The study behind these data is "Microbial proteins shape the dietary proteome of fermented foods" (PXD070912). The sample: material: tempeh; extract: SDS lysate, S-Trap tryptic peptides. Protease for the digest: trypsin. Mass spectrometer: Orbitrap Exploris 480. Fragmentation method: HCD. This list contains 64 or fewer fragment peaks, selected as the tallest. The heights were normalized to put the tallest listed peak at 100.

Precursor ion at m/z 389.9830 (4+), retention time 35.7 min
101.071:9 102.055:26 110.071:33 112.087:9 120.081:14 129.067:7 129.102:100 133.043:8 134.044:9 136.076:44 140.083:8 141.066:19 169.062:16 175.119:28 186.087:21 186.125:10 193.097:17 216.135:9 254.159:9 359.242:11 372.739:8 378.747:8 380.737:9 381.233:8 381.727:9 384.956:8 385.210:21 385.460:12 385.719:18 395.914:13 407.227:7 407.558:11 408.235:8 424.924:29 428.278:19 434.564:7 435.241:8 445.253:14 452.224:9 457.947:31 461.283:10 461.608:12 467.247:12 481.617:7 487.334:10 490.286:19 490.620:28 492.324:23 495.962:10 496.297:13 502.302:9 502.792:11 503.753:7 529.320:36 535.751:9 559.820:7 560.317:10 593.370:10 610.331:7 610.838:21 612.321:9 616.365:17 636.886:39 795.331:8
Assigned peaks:
636.886 y11 2+
529.320 y9 2+
457.947 y12 3+
424.924 y11 3+
175.119 y1
102.055 immonium E
186.087 b2
169.062 b2-NH3
395.914 y10 3+
496.297 y13 3+ M+1
461.608 b13 3+
359.242 y3
487.334 y4
495.962 y13 3+
593.370 y10 2+
112.087 immonium R-NH3
372.739 y6 2+
407.227 b8 2+
Top candidate: ANVSKAELKEKLAR
P(correct): 0.99
Modifications: none
Share of listed intensity explained: 33%
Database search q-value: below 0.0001
Neutral mass: 1555.903 Da
Stretches of unproven order: A6-L8, K9-E10, L12-A13